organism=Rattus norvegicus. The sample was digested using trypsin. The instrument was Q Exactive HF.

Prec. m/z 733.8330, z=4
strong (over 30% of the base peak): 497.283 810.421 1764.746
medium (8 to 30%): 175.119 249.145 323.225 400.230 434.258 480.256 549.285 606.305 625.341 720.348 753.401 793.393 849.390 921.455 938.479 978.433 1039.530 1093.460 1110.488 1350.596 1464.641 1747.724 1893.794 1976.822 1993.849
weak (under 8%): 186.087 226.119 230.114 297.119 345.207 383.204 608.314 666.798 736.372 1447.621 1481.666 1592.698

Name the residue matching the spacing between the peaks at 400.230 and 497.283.
The spacing of 97.053 matches proline (P), whose residue mass is 97.053.

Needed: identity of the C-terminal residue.
R = arginine.

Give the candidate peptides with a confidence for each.
EDGNEEDK[TMTpro]ENQGDETQGQQPPQR
Conf.: 99%

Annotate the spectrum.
{"175.119": "y1", "400.230": "y3", "497.283": "y4", "249.145": "y4^2", "625.341": "y5", "753.401": "y6", "810.421": "y7", "938.479": "y8", "1039.530": "y9", "1350.596": "b9", "1464.641": "b10", "1592.698": "b11", "1764.746": "b13", "1893.794": "b14", "383.204": "y3-NH3", "480.256": "y4-NH3", "608.314": "y5-NH3", "736.372": "y6-NH3", "793.393": "y7-NH3", "921.455": "y8-NH3", "666.798": "b9-H2O^2", "1447.621": "b10-NH3", "1747.724": "b13-NH3", "1976.822": "b15-H2O", "186.087": "internal QG", "226.119": "internal QP", "230.114": "internal TQ"}